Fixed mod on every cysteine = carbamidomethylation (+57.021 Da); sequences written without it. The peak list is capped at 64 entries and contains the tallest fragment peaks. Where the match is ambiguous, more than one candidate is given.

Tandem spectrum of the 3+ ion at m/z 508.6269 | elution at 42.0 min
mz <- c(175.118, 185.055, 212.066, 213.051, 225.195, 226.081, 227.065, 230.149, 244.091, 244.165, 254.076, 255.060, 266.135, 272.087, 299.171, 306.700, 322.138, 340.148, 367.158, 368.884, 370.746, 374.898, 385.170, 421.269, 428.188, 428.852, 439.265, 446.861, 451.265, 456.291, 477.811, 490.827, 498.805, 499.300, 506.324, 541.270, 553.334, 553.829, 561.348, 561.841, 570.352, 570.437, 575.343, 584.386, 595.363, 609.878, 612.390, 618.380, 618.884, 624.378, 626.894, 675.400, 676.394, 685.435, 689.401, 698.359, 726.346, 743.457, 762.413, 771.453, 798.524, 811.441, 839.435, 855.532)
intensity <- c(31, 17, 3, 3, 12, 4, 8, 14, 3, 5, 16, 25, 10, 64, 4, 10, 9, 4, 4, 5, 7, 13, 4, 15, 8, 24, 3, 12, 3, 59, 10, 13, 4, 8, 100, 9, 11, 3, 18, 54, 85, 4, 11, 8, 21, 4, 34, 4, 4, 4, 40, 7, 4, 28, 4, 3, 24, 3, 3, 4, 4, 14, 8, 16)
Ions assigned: 175.118 -> y1 +R, 612.390 -> y5, 306.700 -> y5(2+), 370.746 -> y6(2+) +K, 421.269 -> y7(2+) +T, 477.811 -> y8(2+) +I, 506.324 -> y9(2+) +G, 570.352 -> y10(2+) +Q, 626.894 -> y11(2+) +I, 272.087 -> b2 +(ac)-DN, 385.170 -> b3 +I, 595.363 -> y5-NH3, 561.348 -> y10-H2O(2+), 561.841 -> y10-NH3(2+), 618.380 -> y11-NH3(2+), 675.400 -> y12-NH3(2+), 254.076 -> b2-H2O, 255.060 -> b2-NH3, 367.158 -> b3-H2O, 244.091 -> a2, 230.149 -> internal TK, 299.171 -> internal IQG, 618.884 -> y11-NH3(2+) M+1
ID: (ac)-DNIQGITKPAIRR (99%)
Calculated mass: 1522.8580 Da
Intensity explained: 59%
Backbone bonds with an ion: 8 of 12
Species: Homo sapiens
Residues the ladder does not order: D1-N2, P9-R12

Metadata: In terms of species, the sample is from Homo sapiens. Sample conditions: material: monocyte culture supernatant (secretome); method: SDS-PAGE in-gel digest, nanoLC-MS/MS Q Exactive HCD, label-free. The digestion used trypsin. Fragmentation was done with HCD.